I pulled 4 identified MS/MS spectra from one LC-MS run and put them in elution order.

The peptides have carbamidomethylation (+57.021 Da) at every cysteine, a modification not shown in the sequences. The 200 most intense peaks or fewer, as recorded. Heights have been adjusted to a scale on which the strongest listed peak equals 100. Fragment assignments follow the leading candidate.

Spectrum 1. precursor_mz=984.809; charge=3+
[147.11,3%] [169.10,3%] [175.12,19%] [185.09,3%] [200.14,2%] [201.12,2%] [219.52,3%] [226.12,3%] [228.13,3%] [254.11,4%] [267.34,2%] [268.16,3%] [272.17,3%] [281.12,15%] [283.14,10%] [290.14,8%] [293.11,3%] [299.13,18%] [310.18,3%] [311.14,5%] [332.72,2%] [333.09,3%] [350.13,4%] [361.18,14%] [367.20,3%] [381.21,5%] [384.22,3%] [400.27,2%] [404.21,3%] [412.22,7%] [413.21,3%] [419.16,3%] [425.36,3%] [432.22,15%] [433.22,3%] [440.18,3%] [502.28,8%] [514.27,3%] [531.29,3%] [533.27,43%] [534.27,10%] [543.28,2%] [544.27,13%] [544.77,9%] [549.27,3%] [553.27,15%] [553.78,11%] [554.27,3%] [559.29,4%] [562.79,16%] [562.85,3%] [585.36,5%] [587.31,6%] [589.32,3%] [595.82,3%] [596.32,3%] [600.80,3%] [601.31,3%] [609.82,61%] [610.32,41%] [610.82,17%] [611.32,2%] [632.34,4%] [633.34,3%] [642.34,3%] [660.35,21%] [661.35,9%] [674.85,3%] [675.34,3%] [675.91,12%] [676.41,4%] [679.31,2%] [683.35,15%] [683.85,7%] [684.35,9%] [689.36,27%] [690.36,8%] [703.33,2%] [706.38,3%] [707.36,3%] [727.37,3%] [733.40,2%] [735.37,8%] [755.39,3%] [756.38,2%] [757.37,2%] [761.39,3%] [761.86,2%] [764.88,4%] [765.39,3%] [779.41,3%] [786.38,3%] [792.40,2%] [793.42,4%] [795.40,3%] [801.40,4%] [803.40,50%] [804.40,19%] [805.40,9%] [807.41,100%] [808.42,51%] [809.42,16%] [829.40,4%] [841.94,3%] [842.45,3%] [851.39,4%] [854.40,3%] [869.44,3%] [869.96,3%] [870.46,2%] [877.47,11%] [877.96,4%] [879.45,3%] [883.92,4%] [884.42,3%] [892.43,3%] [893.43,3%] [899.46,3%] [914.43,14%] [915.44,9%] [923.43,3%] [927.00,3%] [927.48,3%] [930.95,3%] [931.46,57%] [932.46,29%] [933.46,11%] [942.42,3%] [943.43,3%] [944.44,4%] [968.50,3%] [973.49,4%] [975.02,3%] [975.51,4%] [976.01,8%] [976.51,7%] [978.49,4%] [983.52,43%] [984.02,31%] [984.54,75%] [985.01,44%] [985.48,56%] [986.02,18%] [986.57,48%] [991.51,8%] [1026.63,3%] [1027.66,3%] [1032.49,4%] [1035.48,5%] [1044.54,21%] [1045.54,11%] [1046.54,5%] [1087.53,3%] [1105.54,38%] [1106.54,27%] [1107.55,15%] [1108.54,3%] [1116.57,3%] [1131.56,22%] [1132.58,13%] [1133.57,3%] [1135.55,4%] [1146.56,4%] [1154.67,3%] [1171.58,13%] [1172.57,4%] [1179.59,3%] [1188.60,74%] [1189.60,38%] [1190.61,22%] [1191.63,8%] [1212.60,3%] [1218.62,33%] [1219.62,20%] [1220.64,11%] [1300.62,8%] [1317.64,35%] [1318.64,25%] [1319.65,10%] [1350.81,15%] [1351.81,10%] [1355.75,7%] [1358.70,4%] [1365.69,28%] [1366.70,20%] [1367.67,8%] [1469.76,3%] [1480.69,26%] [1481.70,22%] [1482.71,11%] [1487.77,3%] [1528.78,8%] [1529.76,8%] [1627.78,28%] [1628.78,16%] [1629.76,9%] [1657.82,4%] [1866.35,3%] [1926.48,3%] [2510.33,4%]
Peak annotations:
* 175.12 = y1
* 281.12 = PSN-H2O internal
* 290.14 = y2
* 299.13 = PSN internal
* 350.13 = YEG internal
* 361.18 = y3
* 412.22 = PSNI internal
* 413.21 = LQNG internal
* 432.22 = y4
* 433.22 = y4 M+1
* 440.18 = FYE internal
* 533.27 = y5
* 534.27 = y5 M+1
* 559.29 = PSNIF internal
* 587.31 = PALSAF internal
* 632.34 = y6
* 633.34 = y6 M+1
* 689.36 = y7
* 690.36 = y7 M+1
* 786.38 = y8-NH3
* 803.40 = y8
* 804.40 = y8 M+1
* 805.40 = y8 M+2
* 914.43 = b8
* 915.44 = b8 M+1
* 931.46 = y9
* 932.46 = y9 M+1
* 933.46 = y9 M+2
* 1044.54 = y10
* 1045.54 = y10 M+1
* 1046.54 = y10 M+2
* 1131.56 = y11
* 1171.58 = y12-NH3
* 1172.57 = y22²⁺
* 1188.60 = y12
* 1189.60 = y12 M+1
* 1190.61 = y12 M+2
* 1300.62 = y13-NH3
* 1317.64 = y13
* 1318.64 = y13 M+1
* 1319.65 = y13 M+2
* 1480.69 = y14
* 1481.70 = y14 M+1
* 1482.71 = y14 M+2
* 1627.78 = y15
* 1628.78 = y15 M+1
Leading candidate: (+43.01)-M(+15.99)HPALSAFPSNIFYEGSLQNGVTAADR - fairly confident
Cleavages seen: 17 of 26

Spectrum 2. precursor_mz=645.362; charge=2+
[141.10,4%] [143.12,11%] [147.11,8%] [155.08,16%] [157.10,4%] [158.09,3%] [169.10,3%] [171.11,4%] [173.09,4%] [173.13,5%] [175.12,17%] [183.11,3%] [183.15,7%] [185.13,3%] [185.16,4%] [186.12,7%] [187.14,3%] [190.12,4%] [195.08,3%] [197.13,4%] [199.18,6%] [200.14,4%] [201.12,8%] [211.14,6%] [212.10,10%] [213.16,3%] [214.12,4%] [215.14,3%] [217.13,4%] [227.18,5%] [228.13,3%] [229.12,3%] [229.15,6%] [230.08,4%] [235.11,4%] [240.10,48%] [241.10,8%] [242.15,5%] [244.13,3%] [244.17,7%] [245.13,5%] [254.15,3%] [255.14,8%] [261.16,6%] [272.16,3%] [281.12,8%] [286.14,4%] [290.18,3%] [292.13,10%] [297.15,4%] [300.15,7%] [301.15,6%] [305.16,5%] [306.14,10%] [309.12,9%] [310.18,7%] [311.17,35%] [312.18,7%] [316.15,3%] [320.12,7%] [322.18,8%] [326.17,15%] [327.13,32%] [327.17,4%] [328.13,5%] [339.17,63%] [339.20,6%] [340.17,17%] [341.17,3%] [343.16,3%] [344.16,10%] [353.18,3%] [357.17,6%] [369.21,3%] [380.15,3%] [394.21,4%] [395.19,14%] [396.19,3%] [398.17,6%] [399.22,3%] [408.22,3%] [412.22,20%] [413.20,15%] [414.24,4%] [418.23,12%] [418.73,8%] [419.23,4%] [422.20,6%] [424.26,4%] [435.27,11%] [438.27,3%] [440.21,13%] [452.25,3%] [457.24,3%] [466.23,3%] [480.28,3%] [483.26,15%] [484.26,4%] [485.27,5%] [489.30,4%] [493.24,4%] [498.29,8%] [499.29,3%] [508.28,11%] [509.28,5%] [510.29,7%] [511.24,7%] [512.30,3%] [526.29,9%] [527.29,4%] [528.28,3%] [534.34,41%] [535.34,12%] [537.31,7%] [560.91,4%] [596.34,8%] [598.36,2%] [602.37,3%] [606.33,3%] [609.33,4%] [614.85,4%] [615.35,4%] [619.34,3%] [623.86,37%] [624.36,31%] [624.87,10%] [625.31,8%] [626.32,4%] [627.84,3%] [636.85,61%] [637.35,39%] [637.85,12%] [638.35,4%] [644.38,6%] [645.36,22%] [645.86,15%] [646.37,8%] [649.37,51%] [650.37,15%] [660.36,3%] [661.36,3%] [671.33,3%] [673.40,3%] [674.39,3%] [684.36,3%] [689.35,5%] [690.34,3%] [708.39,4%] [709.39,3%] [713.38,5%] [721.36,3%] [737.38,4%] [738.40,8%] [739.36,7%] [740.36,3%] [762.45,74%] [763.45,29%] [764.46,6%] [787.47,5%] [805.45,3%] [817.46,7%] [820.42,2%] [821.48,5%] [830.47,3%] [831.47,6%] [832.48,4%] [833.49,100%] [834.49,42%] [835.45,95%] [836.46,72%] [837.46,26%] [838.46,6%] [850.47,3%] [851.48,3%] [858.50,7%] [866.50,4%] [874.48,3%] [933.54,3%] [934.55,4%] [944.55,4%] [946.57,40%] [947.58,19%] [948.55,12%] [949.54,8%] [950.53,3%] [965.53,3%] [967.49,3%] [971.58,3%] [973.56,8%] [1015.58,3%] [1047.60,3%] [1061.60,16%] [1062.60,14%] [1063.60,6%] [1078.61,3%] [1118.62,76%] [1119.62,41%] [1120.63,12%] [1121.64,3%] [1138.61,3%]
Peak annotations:
* 158.09 = y1-NH3
* 175.12 = y1
* 185.13 = LA internal
* 185.16 = VL-CO internal
* 201.12 = DL-CO internal
* 212.10 = b2-NH3
* 213.16 = VL internal
* 229.12 = DL internal
* 286.14 = GDL internal
* 300.15 = DLA internal
* 305.16 = y2-NH3
* 322.18 = y2
* 327.13 = b3-NH3
* 328.13 = b3-NH3 M+1
* 344.16 = b3
* 357.17 = GDLA internal
* 435.27 = y3
* 440.21 = b4-NH3
* 457.24 = b4
* 528.28 = b5
* 534.34 = y4
* 535.34 = y4 M+1
* 636.85 = precursor-NH3²⁺
* 637.35 = precursor-NH3²⁺ M+1
* 637.85 = precursor-NH3²⁺ M+2
* 645.36 = precursor²⁺
* 645.86 = precursor²⁺ M+1
* 646.37 = precursor²⁺ M+2
* 649.37 = y5
* 650.37 = y5 M+1
* 739.36 = b7-NH3
* 740.36 = b7-NH3 M+1
* 762.45 = y6
* 763.45 = y6 M+1
* 764.46 = y6 M+2
* 833.49 = y7
* 834.49 = y7 M+1
* 946.57 = y8
* 947.58 = y8 M+1
* 950.53 = b9-H2O
* 1061.60 = y9
* 1062.60 = y9 M+1
* 1063.60 = y9 M+2
* 1118.62 = y10
* 1119.62 = y10 M+1
* 1120.63 = y10 M+2
* 1121.64 = y10 M+3
Leading candidate: (+43.01)-KGDLALDVLFR - confident
Cleavages seen: 10 of 10

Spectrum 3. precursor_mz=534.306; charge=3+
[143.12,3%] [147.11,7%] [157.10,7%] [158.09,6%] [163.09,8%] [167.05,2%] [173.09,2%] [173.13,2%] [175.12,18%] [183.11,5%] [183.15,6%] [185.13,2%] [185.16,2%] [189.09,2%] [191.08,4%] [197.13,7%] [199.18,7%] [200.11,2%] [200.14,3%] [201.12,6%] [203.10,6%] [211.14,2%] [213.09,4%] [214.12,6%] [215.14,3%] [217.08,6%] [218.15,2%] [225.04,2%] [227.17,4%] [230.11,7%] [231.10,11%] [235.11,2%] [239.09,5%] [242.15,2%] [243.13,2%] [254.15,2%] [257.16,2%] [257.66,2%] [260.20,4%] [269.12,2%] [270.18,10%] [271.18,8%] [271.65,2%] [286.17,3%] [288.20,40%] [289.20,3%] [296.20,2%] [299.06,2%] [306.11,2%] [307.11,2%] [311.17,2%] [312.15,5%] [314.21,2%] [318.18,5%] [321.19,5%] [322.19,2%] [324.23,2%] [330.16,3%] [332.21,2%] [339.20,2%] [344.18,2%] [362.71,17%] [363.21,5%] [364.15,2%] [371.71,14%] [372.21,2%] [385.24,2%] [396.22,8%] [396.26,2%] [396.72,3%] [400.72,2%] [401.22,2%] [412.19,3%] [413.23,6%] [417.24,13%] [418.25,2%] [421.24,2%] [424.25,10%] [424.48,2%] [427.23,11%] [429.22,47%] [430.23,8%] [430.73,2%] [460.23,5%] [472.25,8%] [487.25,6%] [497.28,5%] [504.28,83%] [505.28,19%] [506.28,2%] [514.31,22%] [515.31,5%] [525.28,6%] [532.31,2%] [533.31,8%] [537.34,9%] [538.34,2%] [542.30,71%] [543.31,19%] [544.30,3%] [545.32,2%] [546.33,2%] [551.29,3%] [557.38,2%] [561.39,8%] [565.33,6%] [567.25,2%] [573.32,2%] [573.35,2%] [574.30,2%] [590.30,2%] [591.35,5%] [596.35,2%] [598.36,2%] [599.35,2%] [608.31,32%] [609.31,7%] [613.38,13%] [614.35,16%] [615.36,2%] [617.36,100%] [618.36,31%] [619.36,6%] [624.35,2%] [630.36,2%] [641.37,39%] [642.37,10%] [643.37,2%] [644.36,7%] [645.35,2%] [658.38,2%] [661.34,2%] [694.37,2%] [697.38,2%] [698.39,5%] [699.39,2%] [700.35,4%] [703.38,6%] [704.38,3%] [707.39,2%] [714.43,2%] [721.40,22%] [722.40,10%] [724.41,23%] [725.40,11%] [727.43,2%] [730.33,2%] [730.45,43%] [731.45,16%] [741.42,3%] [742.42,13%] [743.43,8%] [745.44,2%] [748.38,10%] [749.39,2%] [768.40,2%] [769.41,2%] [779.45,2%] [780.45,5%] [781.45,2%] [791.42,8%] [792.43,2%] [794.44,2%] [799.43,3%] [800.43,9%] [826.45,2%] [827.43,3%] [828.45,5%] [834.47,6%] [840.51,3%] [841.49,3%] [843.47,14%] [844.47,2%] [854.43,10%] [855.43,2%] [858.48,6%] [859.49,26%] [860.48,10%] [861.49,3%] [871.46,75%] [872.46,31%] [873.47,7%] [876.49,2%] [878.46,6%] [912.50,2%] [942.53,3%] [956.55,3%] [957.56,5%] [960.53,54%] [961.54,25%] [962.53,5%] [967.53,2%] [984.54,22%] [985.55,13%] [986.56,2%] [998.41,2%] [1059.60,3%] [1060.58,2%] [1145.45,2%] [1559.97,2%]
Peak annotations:
* 158.09 = y1-NH3
* 173.13 = VT-CO internal
* 175.12 = y1
* 183.11 = VT-H2O internal
* 189.09 = SE-CO internal
* 199.18 = II-CO internal
* 200.11 = b1
* 201.12 = VT internal
* 203.10 = TE-CO internal
* 213.09 = TE-H2O internal
* 215.14 = EI-CO internal
* 217.08 = SE internal
* 227.17 = II internal
* 230.11 = TQ internal
* 231.10 = TE internal
* 242.15 = QI internal
* 243.13 = EI internal
* 271.18 = y2-NH3
* 271.65 = b4²⁺
* 288.20 = y2
* 289.20 = y2 M+1
* 296.20 = IVT-H2O internal
* 312.15 = VTE-H2O internal
* 314.21 = IVT internal
* 321.19 = b5²⁺
* 330.16 = VTE internal
* 344.18 = TEI internal
* 362.71 = b6-H2O²⁺
* 363.21 = b6-H2O²⁺ M+1
* 371.71 = b6²⁺
* 372.21 = b6²⁺ M+1
* 401.22 = a3
* 412.19 = b3-NH3
* 417.24 = y3
* 418.25 = y3 M+1
* 421.24 = y7-H2O²⁺
* 427.23 = b7-H2O²⁺
* 429.22 = b3
* 472.25 = y8-NH3²⁺
* 487.25 = y4-NH3
* 504.28 = y4
* 505.28 = y4 M+1
* 506.28 = y4 M+2
* 514.31 = a4
* 515.31 = a4 M+1
* 525.28 = b4-NH3
* 542.30 = b4
* 543.31 = b4 M+1
* 599.35 = y5-H2O
* 613.38 = a5
* 617.36 = y5
* 618.36 = y5 M+1
* 619.36 = y5 M+2
* 624.35 = b5-NH3
* 641.37 = b5
* 642.37 = b5 M+1
* 643.37 = b5 M+2
* 724.41 = b6-H2O
* 730.45 = y6
* 731.45 = y6 M+1
* 742.42 = b6
* 743.43 = b6 M+1
* 843.47 = a7
* 844.47 = a7 M+1
* 854.43 = b7-NH3
* 855.43 = b7-NH3 M+1
* 859.49 = y7
* 860.48 = y7 M+1
* 861.49 = y7 M+2
* 871.46 = b7
* 872.46 = b7 M+1
* 873.47 = b7 M+2
* 942.53 = y8-H2O
* 956.55 = a8
* 960.53 = y8
* 961.54 = y8 M+1
* 962.53 = y8 M+2
* 984.54 = b8
* 985.55 = b8 M+1
* 1059.60 = y9
Leading candidate: (+43.01)-RTQIVTEIISEIR - confident
Cleavages seen: 11 of 12

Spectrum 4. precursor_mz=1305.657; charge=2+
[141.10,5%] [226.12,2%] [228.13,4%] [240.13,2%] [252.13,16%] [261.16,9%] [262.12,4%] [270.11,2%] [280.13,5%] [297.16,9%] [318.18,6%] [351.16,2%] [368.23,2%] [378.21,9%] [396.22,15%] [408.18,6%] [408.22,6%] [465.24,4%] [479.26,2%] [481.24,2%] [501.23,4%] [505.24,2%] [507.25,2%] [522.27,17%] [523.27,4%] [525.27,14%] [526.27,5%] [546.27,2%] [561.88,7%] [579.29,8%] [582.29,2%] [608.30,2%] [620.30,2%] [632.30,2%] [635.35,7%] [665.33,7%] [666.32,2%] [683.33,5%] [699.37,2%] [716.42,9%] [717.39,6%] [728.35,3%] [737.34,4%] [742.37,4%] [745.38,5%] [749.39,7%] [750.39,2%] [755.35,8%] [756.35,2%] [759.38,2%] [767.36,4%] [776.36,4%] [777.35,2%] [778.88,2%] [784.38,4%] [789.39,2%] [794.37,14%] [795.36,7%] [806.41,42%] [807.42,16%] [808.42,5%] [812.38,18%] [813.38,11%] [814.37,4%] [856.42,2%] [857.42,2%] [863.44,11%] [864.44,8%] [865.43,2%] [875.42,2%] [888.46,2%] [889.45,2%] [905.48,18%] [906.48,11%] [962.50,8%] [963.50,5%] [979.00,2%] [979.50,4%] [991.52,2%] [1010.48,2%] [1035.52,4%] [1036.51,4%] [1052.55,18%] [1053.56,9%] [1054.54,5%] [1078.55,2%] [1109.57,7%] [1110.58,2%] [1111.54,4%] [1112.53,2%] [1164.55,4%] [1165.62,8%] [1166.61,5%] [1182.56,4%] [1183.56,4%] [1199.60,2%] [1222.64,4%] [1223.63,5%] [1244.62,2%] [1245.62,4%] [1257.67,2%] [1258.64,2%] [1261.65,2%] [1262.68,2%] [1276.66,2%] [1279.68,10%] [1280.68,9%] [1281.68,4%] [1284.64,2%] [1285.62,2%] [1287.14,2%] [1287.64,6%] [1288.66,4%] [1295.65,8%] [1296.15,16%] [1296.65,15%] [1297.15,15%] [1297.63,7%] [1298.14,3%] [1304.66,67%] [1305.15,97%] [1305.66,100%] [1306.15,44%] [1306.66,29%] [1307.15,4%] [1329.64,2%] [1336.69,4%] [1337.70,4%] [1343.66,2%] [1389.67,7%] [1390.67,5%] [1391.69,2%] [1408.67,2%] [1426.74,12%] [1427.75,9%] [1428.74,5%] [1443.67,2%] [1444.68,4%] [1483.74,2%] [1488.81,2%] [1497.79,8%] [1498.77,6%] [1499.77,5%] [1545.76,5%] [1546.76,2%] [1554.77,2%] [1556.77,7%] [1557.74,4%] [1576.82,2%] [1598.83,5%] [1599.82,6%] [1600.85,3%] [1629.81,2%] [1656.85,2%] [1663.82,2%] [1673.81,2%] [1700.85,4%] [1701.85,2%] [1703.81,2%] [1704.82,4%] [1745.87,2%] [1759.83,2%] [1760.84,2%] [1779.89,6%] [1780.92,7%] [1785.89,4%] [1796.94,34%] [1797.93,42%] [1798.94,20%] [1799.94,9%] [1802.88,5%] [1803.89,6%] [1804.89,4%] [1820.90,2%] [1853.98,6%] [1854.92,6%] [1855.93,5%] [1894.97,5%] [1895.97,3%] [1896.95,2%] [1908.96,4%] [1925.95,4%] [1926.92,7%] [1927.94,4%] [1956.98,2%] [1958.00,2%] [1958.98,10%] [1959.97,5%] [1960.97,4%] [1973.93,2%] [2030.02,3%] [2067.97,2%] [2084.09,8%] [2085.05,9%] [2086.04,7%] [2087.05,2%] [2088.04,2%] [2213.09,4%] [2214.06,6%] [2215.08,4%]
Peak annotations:
* 261.16 = y2
* 408.22 = y3
* 505.24 = y4-NH3
* 522.27 = y4
* 523.27 = y4 M+1
* 635.35 = y5
* 666.32 = b12²⁺
* 749.39 = y6
* 750.39 = y6 M+1
* 789.39 = y7-NH3
* 806.41 = y7
* 807.42 = y7 M+1
* 808.42 = y7 M+2
* 888.46 = y8-NH3
* 905.48 = y8
* 906.48 = y8 M+1
* 1035.52 = y9-NH3
* 1036.51 = b19-NH3²⁺
* 1052.55 = y9
* 1053.56 = y9 M+1
* 1279.68 = y11
* 1280.68 = y11 M+1
* 1281.68 = y11 M+2
* 1305.66 = precursor²⁺
* 1306.15 = precursor²⁺ M+1
* 1306.66 = precursor²⁺ M+2
* 1307.15 = precursor²⁺ M+3
* 1426.74 = y12
* 1427.75 = y12 M+1
* 1497.79 = y13
* 1598.83 = y14
* 1599.82 = y14 M+1
* 1779.89 = y16-NH3
* 1796.94 = y16
* 1797.93 = y16 M+1
* 1798.94 = y16 M+2
* 1799.94 = y16 M+3
* 1908.96 = y17-NH3
* 2213.09 = y20
Leading candidate: (+42.01)-QKVEGTEPTTAFNLFVGNLNFNK - confident
Cleavages seen: 14 of 22

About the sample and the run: Source organism: Homo sapiens. The peptides result from digestion with trypsin. Fragmentation by HCD.